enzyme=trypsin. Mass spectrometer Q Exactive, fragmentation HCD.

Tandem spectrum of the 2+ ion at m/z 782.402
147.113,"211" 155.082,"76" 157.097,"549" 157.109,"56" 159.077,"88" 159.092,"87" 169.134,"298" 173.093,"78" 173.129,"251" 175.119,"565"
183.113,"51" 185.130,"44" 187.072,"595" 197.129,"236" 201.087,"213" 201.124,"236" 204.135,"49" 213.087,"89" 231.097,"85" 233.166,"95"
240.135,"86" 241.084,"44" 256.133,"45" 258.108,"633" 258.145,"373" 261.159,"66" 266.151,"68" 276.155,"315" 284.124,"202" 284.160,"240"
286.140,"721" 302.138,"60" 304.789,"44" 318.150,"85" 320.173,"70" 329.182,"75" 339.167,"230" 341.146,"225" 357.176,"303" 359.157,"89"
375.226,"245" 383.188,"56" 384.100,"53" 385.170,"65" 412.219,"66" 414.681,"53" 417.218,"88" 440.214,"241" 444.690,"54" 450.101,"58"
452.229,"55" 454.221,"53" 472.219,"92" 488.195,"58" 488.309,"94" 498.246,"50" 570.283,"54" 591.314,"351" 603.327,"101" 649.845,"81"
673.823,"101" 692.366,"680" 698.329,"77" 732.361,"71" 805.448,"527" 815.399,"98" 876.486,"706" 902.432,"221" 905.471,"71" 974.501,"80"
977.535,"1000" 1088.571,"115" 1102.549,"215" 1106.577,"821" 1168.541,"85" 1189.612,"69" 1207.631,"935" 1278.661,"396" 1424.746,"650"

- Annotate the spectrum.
  y1: 147.113
internal AT-H2O: 155.082
b2: 157.097
internal GE-CO: 159.077
internal AT: 173.093
internal AL: 185.130
internal GE: 187.072
internal EA: 201.087
internal TE-H2O: 213.087
internal TE: 231.097
internal GEA: 258.108
a3: 258.145
y2: 276.155
b3: 286.140
internal LTC: 318.150
a4: 329.182
b4-H2O: 339.167
b4: 357.176
internal GEAT: 359.157
y3: 375.226
internal TCLV: 417.218
b5-H2O: 440.214
y4: 488.309
y5: 591.314
y6: 692.366
y7: 805.448
y8: 876.486
y9: 977.535
y10-H2O: 1088.571
y10: 1106.577
y11-H2O: 1189.612
y11: 1207.631
y12: 1278.661

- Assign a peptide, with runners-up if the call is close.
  {"VGEATETALTCLVEK": "near certain"}

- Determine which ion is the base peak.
  At m/z 977.535: y9, corresponding to the last 9 residues (TALTCLVEK), charge 1+.

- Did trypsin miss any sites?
  No site was missed.

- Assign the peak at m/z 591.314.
  The m/z 591.314 peak is y5, meaning the last 5 residues (CLVEK), charge 1+.

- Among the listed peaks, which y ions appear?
  y1, y2, y3, y4, y5, y6, y7, y8, y9, y10, y11 and y12.